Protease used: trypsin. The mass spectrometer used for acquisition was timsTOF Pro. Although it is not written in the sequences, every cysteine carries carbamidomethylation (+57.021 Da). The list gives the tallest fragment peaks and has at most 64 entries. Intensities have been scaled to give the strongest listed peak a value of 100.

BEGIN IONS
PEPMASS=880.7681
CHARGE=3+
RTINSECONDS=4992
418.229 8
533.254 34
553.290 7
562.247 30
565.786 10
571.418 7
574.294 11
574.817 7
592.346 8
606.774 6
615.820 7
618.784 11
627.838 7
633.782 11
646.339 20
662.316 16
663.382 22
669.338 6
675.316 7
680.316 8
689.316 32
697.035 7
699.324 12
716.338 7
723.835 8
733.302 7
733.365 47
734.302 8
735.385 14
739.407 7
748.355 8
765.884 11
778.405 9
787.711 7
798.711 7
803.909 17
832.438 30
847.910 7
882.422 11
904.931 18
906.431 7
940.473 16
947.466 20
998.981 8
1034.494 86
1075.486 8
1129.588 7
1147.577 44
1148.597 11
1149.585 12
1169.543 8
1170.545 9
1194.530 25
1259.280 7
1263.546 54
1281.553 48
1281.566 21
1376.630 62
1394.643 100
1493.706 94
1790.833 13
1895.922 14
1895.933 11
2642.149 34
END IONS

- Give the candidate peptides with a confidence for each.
  * VHLLEADDDDASLVLSDVSLDDVGK (confidence 99%)

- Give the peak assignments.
  y4 = 418.229, y5 = 533.254, b10++ = 562.247, y11-NH3++ = 565.786, y11++ = 574.294, b5 = 592.346, y6 = 646.339, b6 = 663.382, y7-NH3 = 716.338, y7 = 733.365, b7 = 778.405, b15++ = 803.909, y8 = 832.438, b17++ = 904.931, y9 = 947.466, y10 = 1034.494, y11-H2O = 1129.588, y11 = 1147.577, b22++ = 1169.543, b11 = 1194.530, b12-H2O = 1263.546, b12 = 1281.553, b13-H2O = 1376.630, b13 = 1394.643, b14 = 1493.706, b17-H2O = 1790.833

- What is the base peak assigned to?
  At m/z 1394.643: b13, corresponding to the first 13 residues (VHLLEADDDDASL), charge 1+.